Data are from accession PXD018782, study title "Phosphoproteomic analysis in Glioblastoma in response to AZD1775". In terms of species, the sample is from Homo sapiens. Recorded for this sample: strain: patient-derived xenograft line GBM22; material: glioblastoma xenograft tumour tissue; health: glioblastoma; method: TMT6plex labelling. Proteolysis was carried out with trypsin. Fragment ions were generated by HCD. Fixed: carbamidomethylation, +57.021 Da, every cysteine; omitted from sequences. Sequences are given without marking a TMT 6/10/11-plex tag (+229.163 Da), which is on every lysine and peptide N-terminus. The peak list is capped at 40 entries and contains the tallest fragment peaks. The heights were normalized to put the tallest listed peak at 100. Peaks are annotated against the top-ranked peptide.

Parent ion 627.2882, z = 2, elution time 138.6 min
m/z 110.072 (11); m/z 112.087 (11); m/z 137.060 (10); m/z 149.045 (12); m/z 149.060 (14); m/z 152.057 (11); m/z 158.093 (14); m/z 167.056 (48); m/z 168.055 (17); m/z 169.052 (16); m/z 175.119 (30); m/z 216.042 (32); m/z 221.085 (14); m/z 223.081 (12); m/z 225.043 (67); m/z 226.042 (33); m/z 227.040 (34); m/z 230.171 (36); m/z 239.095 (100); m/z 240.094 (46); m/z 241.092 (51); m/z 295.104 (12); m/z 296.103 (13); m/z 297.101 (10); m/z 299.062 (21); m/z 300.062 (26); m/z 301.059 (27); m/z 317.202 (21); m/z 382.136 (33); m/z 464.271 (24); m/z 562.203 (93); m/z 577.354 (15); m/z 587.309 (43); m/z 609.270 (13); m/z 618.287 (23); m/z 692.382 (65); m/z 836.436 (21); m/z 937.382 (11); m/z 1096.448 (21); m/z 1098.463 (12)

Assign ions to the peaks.
y1 +R 175.119 | y4 +SGY[+79.9663] 562.203 | y7 +FLD 937.382 | b1 +S 317.202 | b2 +F 464.271 | b3 +L 577.354 | b4 +D 692.382 | b6 +SG 836.436 | y1-NH3 158.093 | parent-H2O++ 618.287 | imm. R-NH3 112.087 | imm. Y(ph) 216.042 | tag ion 230.171

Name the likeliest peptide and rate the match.
SFLDSGY[+79.9663]R
Probability correct: 0.90

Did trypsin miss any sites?
Missed cleavages: none.

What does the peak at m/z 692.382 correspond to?
What appears at m/z 692.382 is b4, namely the first 4 residues (SFLD), charge 1+.

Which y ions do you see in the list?
y1, y4 and y7.